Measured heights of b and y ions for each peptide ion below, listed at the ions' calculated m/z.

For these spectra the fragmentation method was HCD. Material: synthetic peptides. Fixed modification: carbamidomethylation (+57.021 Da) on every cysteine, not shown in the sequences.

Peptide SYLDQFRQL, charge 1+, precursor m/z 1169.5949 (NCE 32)
251.103 0.087 (b2),
364.187 0.062 (b3),
479.214 0.082 (b4),
563.330 0.072 (y4),
607.272 0.065 (b5),
691.389 1.000 (y5),
754.341 0.059 (b6),
910.442 0.302 (b7),
1038.500 0.113 (b8)

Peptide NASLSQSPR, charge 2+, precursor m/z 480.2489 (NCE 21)
175.119 0.009 (y1),
186.087 0.607 (b2),
272.172 0.066 (y2),
273.119 0.112 (b3),
287.651 0.009 (y5++),
344.193 0.018 (y6++),
359.204 0.124 (y3),
386.203 0.040 (b4),
387.709 0.061 (y7++),
423.227 0.087 (y8++),
473.235 0.029 (b5),
487.262 0.134 (y4),
574.294 0.603 (y5),
601.294 0.027 (b6),
687.378 0.427 (y6),
774.410 1.000 (y7),
845.448 0.026 (y8)

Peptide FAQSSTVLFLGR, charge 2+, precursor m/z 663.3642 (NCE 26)
175.119 0.089 (y1),
219.113 0.385 (b2),
232.140 0.316 (y2),
345.224 0.305 (y3),
347.171 0.446 (b3),
434.203 0.165 (b4),
492.293 0.536 (y4),
521.235 0.047 (b5),
554.311 0.344 (y10++),
589.830 0.055 (y11++),
605.377 0.660 (y5),
622.283 0.034 (b6),
704.445 0.323 (y6),
721.352 0.033 (b7),
805.493 0.448 (y7),
834.436 0.031 (b8),
892.525 0.520 (y8),
979.557 1.000 (y9),
981.504 0.020 (b9),
1094.588 0.011 (b10),
1107.616 0.261 (y10),
1178.653 0.064 (y11)